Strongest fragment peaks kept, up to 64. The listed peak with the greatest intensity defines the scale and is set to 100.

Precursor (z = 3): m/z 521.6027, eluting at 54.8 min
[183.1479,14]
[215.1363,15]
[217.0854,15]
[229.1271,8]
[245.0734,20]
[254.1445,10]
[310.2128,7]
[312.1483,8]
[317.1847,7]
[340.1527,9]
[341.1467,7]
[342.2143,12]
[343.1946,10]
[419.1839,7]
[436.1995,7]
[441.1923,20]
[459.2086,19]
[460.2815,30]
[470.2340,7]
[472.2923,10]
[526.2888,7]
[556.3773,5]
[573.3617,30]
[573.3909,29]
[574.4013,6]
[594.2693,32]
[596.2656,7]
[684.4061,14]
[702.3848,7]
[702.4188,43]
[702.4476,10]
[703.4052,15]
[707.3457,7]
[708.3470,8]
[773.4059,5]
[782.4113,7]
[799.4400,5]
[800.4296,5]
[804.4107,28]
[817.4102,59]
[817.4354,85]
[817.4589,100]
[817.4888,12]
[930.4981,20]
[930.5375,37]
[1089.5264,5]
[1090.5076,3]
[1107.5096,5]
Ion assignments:
436.1995 y3
594.2693 y5
707.3457 y6
804.4107 y7
1107.5096 y10
343.1946 b4
Possible sequences:
#1 ASLAISESPLGTC(cam)TR, probability 0.90
Monoisotopic mass: 1561.7770 Da
Error: +5.9 ppm
Share of listed intensity explained: 11%
Cleavages seen: 6 of 14
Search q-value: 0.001
Residues the ladder does not order: A1-A4, S6-S8, G11-T12, C13-R15

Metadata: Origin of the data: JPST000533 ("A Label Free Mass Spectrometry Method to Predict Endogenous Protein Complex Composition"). Source species: Arabidopsis thaliana. Enzyme used for proteolysis: trypsin.